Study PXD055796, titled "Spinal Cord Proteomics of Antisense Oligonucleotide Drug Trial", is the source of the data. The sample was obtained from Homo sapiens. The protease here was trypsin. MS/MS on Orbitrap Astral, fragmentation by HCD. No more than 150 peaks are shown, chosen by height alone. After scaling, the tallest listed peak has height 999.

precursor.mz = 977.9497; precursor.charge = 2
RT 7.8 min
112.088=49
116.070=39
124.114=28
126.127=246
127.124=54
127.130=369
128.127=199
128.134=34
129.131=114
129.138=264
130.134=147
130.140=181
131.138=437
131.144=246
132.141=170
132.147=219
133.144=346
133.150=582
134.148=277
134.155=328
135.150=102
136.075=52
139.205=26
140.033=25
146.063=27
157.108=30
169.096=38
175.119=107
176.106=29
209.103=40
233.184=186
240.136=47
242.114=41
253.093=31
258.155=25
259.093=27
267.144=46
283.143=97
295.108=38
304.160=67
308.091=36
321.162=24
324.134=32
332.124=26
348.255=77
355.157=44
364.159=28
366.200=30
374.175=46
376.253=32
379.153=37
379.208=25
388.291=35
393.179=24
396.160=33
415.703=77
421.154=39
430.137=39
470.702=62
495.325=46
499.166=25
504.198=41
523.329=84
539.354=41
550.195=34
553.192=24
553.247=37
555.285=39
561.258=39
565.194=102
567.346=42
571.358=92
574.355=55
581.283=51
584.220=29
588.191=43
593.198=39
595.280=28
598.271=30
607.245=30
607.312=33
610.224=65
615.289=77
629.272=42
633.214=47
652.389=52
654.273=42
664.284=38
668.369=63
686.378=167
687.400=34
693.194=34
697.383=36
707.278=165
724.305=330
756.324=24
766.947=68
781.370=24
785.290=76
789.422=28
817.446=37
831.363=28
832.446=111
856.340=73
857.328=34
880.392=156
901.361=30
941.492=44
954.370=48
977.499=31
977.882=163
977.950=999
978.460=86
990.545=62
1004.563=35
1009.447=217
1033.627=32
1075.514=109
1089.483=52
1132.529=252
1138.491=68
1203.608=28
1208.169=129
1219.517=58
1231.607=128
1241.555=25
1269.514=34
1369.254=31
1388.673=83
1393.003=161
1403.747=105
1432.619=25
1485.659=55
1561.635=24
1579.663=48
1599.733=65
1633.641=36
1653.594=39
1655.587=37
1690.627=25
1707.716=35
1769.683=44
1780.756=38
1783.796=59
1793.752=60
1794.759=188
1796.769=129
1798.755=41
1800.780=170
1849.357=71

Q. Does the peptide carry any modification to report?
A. Yes - a TMTpro tag on the N-terminus and carbamidomethylation on C11.

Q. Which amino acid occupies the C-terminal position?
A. Arginine, R.

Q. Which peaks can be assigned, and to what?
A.
* 175.12 = y1 +R
* 304.16 = y2 +E
* 724.31 = y5 +PYC(+57.02)
* 880.39 = y7 +GV
* 1009.45 = y8 +E
* 1138.49 = y9 +E
* 1269.51 = y10 +M
* 1579.66 = y12 +FY
* 376.25 = b1 +(+304.21)-A
* 523.33 = b2 +F
* 686.38 = b3 +Y
* 1075.51 = b6 +MEE
* 1132.53 = b7 +G
* 1231.61 = b8 +V
* 1780.76 = b12
* 157.11 = y1-H2O
* 610.22 = y4-NH3
* 707.28 = y5-NH3
* 1561.64 = y12-H2O
* 668.37 = b3-H2O
* 348.26 = a1
* 495.33 = a2
* 1203.61 = a8
* 977.95 = parent++
* 421.15 = int. PYC(+57.02)
* 550.20 = int. PYC(+57.02)E
* 553.19 = int. YMEE
* 112.09 = R-NH3 immonium
* 136.08 = Y immonium
* 126.13 = reporter ion
* 127.12 = reporter ion
* 127.13 = reporter ion
* 128.13 = reporter ion
* 128.13 = reporter ion
* 129.13 = reporter ion
* 129.14 = reporter ion
* 130.13 = reporter ion
* 130.14 = reporter ion
* 131.14 = reporter ion
* 131.14 = reporter ion
* 132.14 = reporter ion
* 132.15 = reporter ion
* 133.14 = reporter ion
* 133.15 = reporter ion
* 134.15 = reporter ion
* 134.16 = reporter ion
* 135.15 = reporter ion
* 978.46 = parent++ isotope

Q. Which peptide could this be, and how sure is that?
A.
1. (+304.21)-AFYMEEGVPYC(+57.02)ER [confident]